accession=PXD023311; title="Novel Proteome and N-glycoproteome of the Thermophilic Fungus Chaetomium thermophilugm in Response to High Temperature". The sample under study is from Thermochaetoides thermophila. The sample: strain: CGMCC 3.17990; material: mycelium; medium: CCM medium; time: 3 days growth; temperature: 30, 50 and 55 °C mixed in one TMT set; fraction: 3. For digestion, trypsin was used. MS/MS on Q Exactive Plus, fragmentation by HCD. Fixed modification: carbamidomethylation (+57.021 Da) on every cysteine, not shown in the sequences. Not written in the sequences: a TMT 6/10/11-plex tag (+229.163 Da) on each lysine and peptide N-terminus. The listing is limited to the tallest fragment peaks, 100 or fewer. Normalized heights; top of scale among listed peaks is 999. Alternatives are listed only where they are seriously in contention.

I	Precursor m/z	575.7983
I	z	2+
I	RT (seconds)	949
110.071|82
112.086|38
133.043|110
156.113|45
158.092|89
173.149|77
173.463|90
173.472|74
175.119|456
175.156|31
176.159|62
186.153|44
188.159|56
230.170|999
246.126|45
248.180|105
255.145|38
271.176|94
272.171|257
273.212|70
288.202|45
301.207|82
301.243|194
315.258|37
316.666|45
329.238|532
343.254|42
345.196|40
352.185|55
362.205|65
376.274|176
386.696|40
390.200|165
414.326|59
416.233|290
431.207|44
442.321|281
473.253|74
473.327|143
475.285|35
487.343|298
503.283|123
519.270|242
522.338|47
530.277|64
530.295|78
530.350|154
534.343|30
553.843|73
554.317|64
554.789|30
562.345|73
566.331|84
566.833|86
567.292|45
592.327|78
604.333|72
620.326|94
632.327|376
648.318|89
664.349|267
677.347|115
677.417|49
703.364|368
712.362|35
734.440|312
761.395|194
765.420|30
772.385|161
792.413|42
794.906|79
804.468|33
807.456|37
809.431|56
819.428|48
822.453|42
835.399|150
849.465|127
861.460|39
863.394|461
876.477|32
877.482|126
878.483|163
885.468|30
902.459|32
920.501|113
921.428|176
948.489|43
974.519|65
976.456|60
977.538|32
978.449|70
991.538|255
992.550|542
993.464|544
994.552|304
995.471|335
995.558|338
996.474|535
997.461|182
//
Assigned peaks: 175.12: y1 +R, 288.20: y2 +I, 519.27: y4 +AC, 648.32: y5 +E, 761.40: y6 +L, 390.20: b1 +C, 503.28: b2 +L, 632.33: b3 +E, 703.36: b4 +A, 863.39: b5 +C, 158.09: y1-NH3, 271.18: y2-NH3, 431.21: y3-NH3, 362.21: a1, 475.29: a2, 604.33: a3, 835.40: a5, 112.09: immonium R-NH3, 133.04: immonium C(cam), 230.17: intact tag
Proposed sequence: CLEACIR 99%
Mods: only the fixed ones
Formula: C44[13C]4H84N13[15N]O14S2
Monoisotopic mass: 1149.5837 Da
Precursor error: -1.5 ppm
Cleavages seen: 6 of 6
Species: Chaetomium thermophilum
Measured neutral mass: 1149.582 Da